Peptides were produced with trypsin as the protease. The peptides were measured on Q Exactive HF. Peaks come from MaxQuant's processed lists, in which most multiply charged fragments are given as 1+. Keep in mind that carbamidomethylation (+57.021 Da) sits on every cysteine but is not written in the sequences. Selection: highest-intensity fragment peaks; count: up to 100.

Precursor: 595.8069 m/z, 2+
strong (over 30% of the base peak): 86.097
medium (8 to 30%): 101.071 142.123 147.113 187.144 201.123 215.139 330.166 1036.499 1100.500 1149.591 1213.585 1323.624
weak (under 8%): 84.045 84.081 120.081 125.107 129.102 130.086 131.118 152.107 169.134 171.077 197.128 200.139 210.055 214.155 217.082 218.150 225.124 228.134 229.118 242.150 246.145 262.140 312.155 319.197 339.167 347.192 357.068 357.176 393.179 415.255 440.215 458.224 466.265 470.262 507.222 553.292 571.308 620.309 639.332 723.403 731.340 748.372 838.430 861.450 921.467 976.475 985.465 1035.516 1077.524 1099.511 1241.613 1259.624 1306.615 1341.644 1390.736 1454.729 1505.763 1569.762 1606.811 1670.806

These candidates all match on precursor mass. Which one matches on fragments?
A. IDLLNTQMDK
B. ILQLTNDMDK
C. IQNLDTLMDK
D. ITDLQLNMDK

(D)

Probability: 99%
Marked peaks:
84.045,immonium Q-NH3
84.081,immonium K-NH3
86.097,immonium L/I
101.071,immonium Q
129.102,y1-H2O
130.086,y1-NH3
147.113,y1
187.144,a2
197.128,b2-H2O
200.139,internal LN-CO
201.123,internal DL-CO
214.155,internal LQ-CO
215.139,b2
217.082,internal TD
228.134,internal LN
229.118,internal DL
242.150,internal LQ
262.140,y2
312.155,b3-H2O
330.166,b3
357.176,internal DLQ
393.179,y3
458.224,internal TDLQ
470.262,internal DLQL
507.222,y4
553.292,b5-H2O
571.308,b5
620.309,y5
731.340,y6-NH3
748.372,y6
861.450,y7
976.475,y8
1077.524,y9